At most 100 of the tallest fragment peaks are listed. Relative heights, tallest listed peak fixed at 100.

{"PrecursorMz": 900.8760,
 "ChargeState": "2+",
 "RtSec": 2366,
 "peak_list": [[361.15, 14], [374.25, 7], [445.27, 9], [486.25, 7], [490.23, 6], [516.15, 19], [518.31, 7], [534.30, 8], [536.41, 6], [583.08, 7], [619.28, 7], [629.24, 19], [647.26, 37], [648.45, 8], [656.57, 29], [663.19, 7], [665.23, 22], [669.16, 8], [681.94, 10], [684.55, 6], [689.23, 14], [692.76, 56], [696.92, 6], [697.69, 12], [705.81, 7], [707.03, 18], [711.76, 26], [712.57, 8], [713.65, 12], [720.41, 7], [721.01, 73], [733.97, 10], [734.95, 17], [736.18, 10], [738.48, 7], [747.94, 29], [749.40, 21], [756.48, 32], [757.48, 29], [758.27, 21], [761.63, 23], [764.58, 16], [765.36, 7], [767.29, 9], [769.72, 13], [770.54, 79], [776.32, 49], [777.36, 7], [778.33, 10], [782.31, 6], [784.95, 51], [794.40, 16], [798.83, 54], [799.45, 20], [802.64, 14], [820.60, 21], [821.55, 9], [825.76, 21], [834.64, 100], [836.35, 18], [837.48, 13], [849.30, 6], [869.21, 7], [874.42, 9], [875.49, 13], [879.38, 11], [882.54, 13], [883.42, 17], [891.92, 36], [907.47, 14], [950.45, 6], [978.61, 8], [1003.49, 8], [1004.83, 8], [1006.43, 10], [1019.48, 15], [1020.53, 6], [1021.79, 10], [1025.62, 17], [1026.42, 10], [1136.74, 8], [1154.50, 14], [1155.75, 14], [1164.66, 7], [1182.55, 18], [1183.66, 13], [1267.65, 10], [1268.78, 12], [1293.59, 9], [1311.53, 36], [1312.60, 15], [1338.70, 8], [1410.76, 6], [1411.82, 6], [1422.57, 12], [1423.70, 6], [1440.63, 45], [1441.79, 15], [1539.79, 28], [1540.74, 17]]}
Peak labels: 361.15 = y4 | 490.23 = y5 | 782.31 = y7 | 1154.50 = y10 | 1267.65 = y11 | 1338.70 = y12 | 836.35 = y15++ | 534.30 = b5 | 647.26 = b6 | 776.32 = b7 | 1019.48 = b9 | 1182.55 = b10 | 1311.53 = b11 | 1440.63 = b12 | 721.01 = b12++ | 770.54 = b13++ | 798.83 = b14++ | 834.64 = b15++ | 879.38 = y8-H2O | 374.25 = b3-H2O | 516.15 = b5-H2O | 629.24 = b6-H2O | 1293.59 = b11-H2O | 1422.57 = b12-H2O | 891.92 = precursor-H2O++ | 648.45 = b6 isotope | 777.36 = b7 isotope | 1020.53 = b9 isotope | 1183.66 = b10 isotope | 1312.60 = b11 isotope | 1441.79 = b12 isotope
Plausible peptides:
  EDM(ox)AALEKDYEEVGAD | 99%
Modifications: oxidation on M3
Molecular formula: C74H113N17O33S
Intensity explained: 44%
Bond coverage: 12 of 15
Source protein: Tubulin alpha-1C chain (TUBA1C, Q9BQE3)
Residues: 423-438
Species: Homo sapiens
Neutral mass: 1799.737 Da
Cleavage: one end was not made by the enzyme
Residues whose order the peaks leave open: D2-A4, K8-D9

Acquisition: The biological source of the sample is Homo sapiens. Protease: trypsin. Instrument used: LTQ Orbitrap Velos. Fragmentation used: CID. The fragment scans are low resolution (about ±0.5 m/z).